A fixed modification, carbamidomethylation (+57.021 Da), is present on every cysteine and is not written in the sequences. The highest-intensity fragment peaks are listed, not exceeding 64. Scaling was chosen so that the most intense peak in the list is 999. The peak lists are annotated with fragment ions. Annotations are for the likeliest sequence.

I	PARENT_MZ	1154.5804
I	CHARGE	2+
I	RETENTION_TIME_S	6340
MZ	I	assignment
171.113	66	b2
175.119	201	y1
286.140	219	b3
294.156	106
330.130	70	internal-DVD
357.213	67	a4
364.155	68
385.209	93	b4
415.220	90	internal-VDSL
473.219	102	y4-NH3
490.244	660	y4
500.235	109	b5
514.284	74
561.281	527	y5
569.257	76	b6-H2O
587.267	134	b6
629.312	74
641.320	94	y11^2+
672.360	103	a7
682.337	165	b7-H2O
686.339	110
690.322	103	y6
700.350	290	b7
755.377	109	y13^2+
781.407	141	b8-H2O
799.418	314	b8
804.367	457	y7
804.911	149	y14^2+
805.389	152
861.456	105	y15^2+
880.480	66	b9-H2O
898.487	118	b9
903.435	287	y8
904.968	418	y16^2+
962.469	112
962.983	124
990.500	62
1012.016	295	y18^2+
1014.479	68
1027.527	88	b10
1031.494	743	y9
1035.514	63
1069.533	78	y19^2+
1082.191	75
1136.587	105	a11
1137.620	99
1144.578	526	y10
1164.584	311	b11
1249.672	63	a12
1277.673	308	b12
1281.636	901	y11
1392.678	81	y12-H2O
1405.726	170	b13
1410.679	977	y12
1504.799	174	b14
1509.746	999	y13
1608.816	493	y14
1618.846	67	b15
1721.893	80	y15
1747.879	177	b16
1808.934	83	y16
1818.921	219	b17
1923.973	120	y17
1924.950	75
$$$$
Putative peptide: GLDVDSLVVEHIQVNEAPSMR
Probability: 99%
Also possible: none
Modifications: none | Elemental formula: C98H162N28O34S | Monoisotopic mass: 2307.1529 Da | Taxon: Nematostella vectensis | Stretches of unproven order: G1-L2, P18-M20

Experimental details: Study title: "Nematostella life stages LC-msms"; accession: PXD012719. organism=Nematostella vectensis. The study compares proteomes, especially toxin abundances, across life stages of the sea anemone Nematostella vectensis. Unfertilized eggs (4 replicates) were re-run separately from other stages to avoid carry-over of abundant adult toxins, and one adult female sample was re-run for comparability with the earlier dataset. enzyme=trypsin. MS2 spectra: HCD, acquired on Q Exactive.